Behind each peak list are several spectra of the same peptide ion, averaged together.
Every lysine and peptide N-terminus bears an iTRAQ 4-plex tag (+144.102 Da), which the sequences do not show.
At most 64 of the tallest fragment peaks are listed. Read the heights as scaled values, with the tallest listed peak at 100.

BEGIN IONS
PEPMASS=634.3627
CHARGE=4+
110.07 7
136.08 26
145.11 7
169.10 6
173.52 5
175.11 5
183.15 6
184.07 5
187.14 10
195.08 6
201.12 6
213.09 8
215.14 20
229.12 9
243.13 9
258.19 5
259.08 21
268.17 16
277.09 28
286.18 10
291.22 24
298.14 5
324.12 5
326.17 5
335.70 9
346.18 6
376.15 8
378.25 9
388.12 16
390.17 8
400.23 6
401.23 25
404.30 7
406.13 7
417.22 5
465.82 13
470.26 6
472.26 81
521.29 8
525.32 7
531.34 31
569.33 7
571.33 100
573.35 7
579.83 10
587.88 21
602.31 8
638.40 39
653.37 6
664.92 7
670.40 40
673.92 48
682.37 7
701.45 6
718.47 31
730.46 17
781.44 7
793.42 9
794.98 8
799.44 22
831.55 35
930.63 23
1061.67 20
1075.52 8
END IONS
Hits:
* ANAAVVEM[Oxidation]ELATLMVIGTLRK | 0.99
Mods: oxidation on M8; Chemical formula: C105[13C]6H196N28[15N]2O32S2; Intensity explained: 80%; Bonds covered: 15 of 20; Protein's organism: Plasmodium falciparum; Residues the ladder does not order: A1-A3, G17-R20
Peak labels: 145.11 whole tag, 187.14 int(TL-CO), 201.12 int(VE-CO), 215.14 int(TL), 229.12 int(VE), 243.13 int(EL), 259.08 int(EM[Oxidation]-H2O), 268.17 int(LAT-H2O), 277.09 int(EM[Oxidation]), 286.18 int(LAT), 291.22 y1, 346.18 int(TLM), 376.15 int(VEM[Oxidation]), 388.12 int(EM[Oxidation]E-H2O), 390.17 int(M[Oxidation]EL), 401.23 b3, 406.13 int(EM[Oxidation]E), 417.22 int(ATLM), 465.82 y7^2, 472.26 b4, 531.34 y8^2, 571.33 b5, 587.88 y9^2, 638.40 y10^2, 653.37 b6-NH3, 664.92 y11-H2O^2, 670.40 b6, 673.92 y11^2, 701.45 y5-NH3, 718.47 y5, 730.46 y12^2, 781.44 b7-H2O, 794.98 y13^2, 799.44 b7, 831.55 y6, 930.63 y7, 1061.67 y8, 1075.52 b9

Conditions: The sample derives from Plasmodium falciparum. The fragments were produced by HCD.